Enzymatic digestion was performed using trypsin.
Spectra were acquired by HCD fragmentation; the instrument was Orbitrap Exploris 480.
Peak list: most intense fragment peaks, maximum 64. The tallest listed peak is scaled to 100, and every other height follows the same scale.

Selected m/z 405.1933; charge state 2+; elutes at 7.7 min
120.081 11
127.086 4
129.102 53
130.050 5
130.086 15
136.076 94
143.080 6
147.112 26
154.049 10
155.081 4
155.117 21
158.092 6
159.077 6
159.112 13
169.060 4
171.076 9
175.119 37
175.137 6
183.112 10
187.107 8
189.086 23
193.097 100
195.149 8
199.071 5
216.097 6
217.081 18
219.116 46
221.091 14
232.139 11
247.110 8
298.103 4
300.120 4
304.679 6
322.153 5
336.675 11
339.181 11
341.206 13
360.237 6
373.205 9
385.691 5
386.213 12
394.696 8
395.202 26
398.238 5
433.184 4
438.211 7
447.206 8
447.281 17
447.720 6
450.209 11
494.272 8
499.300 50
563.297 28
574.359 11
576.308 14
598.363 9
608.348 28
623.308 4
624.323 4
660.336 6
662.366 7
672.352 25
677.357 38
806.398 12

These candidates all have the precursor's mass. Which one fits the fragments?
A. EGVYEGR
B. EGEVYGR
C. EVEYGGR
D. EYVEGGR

Option B: EGEVYGR.

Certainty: 99%
Peak annotations: 175.119: y(1), 232.139: y(2), 395.202: y(3), 494.272: y(4), 623.308: y(5), 158.092: y(1)-NH3, 169.060: b(2)-H2O, 298.103: b(3)-H2O, 159.077: a(2), 136.076: imm Y